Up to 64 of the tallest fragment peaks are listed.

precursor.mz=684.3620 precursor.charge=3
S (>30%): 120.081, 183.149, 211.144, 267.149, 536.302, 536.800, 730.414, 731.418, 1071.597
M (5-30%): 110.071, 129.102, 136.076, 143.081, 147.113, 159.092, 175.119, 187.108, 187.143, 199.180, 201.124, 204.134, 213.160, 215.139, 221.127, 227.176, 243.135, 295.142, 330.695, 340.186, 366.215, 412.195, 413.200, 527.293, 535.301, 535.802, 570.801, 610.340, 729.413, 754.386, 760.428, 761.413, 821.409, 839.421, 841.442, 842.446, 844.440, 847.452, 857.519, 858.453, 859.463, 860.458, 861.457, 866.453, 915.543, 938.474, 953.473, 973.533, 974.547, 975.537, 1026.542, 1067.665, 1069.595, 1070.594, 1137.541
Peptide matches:
1. HAPGLIAALAYETASFYQK (prob. 0.40)
Observed mass: 2050.064 Da
Annotated peaks: 120.081 imm F, 731.418 b8, 136.076 imm Y, 147.113 y1, 129.102 y1-H2O, 330.695 b7++, 110.071 imm H, 366.215 b8++, 915.543 b10

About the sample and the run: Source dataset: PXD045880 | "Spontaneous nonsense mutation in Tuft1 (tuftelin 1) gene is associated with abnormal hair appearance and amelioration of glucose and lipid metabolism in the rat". The sample analysed here came from Rattus norvegicus. Sample conditions: strain: BXH6 recombinant inbred; material: liver; genotype: Tuft1 nonsense mutant. The protease used was trypsin. Fragmentation: HCD; instrument: Orbitrap Exploris 480.